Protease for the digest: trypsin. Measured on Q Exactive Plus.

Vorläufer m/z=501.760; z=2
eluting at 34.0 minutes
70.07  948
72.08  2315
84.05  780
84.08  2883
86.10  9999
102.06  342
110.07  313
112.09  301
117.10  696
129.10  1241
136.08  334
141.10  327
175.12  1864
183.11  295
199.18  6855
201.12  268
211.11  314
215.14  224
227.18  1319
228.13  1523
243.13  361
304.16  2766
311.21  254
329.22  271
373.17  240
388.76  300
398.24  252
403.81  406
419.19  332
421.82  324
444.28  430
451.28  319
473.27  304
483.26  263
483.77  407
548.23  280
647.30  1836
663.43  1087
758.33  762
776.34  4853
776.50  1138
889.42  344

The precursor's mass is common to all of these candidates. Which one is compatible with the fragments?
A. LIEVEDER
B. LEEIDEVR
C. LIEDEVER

A (LIEVEDER).

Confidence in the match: confident, 99%
Ion assignments:
72.08 imm V
84.05 imm E-H2O
86.10 imm L/I
102.06 imm E
112.09 imm R-NH3
175.12 y1
199.18 a2
215.14 internal IE-CO
227.18 b2
243.13 internal IE
304.16 y2
419.19 y3
548.23 y4
647.30 y5
758.33 y6-H2O
776.34 y6
889.42 y7